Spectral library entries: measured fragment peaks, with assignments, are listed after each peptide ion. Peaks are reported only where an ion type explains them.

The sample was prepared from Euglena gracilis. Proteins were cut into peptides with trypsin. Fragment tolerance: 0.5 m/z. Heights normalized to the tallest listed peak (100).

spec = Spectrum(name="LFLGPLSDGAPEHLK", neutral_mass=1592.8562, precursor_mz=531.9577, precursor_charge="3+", ions=[(261.1, 19.8, "b2"), (413.2, 24.6, "b8-H2O(2+) or b4-H2O"), (431.2, 17.3, "b4"), (582.3, 75.2, "y11(2+)"), (611.3, 39.1, "y12(2+)"), (623.3, 100.0, "y5"), (624.3, 26.9, "y5 13C"), (667.8, 23.8, "b13(2+) or y13(2+)"), (694.4, 14.1, "y6"), (741.4, 16.7, "y14(2+)"), (751.4, 63.9, "y7"), (752.4, 14.1, "y7 13C"), (843.4, 14.7, "b8"), (866.4, 46.2, "y8"), (953.5, 51.8, "y9"), (954.5, 19.8, "y9 13C")])
Assignment confidence: near certain